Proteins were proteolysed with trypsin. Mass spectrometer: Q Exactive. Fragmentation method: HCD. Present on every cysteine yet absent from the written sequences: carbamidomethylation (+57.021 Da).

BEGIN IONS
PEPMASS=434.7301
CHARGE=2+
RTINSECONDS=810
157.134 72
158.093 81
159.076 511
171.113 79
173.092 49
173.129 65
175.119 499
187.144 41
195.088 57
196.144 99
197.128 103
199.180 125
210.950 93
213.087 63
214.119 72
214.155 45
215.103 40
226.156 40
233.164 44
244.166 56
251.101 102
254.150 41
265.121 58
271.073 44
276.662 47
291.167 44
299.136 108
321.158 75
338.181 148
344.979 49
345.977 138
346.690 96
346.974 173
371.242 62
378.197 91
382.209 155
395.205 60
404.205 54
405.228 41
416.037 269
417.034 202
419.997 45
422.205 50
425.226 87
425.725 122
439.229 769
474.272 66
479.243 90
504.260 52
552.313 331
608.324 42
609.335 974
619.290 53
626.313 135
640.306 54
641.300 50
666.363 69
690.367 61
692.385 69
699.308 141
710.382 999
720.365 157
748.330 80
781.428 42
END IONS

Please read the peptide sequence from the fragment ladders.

The precursor, m/z 434.7301 with charge state 2+, has neutral mass 867.446 Da.

y series (read from the C-terminus; start 19.018, water plus a proton):
y1 175.119: +156.101 = R
y2 338.181: +163.062 = Y
y3 439.229: +101.048 = T
y4 552.313: +113.084 = L/I
y5 609.335: +57.022 = G
y6 710.382: +101.047 = T
Step from the last y ion to MH+: 158.07 = a gap, perhaps A + S, or G + T

Sequence with mass gaps: [158.07 Da]TGLTYR. L = Leu or Ile.

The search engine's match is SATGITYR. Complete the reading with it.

158.07 Da is SA, whose residues add up to 158.069.
Whole peptide: calculated 867.445 Da, measured 867.446.

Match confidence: 99%
Interpreted peaks: y1-NH3 = 158.09; b2 = 159.08; int GI = 171.11; int AT = 173.09; y1 = 175.12; y4^2+ = 276.66; b4-H2O = 299.14; y2-NH3 = 321.16; y2 = 338.18; y6-H2O^2+ = 346.69; y7-H2O^2+ = 382.21; y3-NH3 = 422.21; precursor-H2O^2+ = 425.73; y3 = 439.23; y4 = 552.31; y5 = 609.34; y6 = 710.38